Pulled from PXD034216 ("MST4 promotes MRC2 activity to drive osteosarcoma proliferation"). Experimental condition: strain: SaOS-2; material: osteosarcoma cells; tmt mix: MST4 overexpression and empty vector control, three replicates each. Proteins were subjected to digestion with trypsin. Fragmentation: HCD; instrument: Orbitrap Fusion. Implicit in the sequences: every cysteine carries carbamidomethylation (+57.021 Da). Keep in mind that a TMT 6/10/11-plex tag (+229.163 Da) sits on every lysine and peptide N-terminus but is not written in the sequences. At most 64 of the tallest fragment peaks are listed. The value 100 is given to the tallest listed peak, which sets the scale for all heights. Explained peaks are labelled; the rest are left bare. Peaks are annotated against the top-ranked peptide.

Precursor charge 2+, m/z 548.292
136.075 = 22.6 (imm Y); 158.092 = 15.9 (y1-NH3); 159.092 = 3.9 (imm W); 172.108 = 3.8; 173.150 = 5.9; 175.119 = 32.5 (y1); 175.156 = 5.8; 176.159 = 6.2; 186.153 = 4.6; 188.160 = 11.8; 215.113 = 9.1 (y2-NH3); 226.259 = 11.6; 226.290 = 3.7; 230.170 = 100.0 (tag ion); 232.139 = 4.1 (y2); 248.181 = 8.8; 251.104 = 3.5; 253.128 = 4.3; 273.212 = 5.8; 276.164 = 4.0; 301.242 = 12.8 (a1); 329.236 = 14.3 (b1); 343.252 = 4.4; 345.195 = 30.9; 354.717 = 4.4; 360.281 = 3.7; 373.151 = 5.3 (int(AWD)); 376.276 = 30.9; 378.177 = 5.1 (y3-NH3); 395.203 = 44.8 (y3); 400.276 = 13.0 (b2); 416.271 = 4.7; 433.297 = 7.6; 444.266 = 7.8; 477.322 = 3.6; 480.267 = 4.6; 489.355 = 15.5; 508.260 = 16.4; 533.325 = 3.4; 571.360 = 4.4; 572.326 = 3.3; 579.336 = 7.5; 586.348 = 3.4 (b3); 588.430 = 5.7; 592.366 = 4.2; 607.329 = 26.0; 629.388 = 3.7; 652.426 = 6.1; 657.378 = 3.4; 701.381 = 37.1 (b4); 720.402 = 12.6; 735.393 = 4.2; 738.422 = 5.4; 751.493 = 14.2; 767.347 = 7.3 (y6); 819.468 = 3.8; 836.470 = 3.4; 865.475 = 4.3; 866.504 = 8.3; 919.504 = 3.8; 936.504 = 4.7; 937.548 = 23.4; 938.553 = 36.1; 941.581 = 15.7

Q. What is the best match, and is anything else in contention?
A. VAWDYGR (almost certain, 99%)

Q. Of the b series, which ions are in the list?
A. b1, b2, b3 and b4.

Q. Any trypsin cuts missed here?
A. There are none.

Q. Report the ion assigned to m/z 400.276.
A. That peak, m/z 400.276, is b2: the first 2 residues (VA), charge 1+.